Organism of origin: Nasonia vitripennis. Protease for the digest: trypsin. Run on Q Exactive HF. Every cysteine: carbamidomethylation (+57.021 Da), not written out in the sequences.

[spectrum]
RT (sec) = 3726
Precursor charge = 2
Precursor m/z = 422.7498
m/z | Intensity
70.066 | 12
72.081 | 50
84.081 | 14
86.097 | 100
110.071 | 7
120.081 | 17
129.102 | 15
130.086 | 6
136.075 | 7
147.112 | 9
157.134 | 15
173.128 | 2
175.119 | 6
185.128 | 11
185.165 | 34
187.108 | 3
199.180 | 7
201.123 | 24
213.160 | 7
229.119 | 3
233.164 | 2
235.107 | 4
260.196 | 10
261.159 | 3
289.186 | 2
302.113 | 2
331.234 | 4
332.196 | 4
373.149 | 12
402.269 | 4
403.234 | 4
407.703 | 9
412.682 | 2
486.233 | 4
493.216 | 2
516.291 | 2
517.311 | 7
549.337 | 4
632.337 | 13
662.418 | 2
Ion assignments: {"72.081": "V immonium", "84.081": "K-NH3 immonium", "86.097": "L/I immonium", "129.102": "y1-H2O", "130.086": "y1-NH3", "147.112": "y1", "157.134": "int AL-CO", "185.128": "int AL", "185.165": "a2", "201.123": "int LD-CO", "213.160": "b2", "229.119": "int LD", "260.196": "y2", "302.113": "int DW", "331.234": "y3", "373.149": "int DWA", "486.233": "int LDWA", "517.311": "y4", "632.337": "y5"}
Match: VLDWALK, probability 99%
Precursor mass error: -0.5 ppm; Matched intensity: 76%; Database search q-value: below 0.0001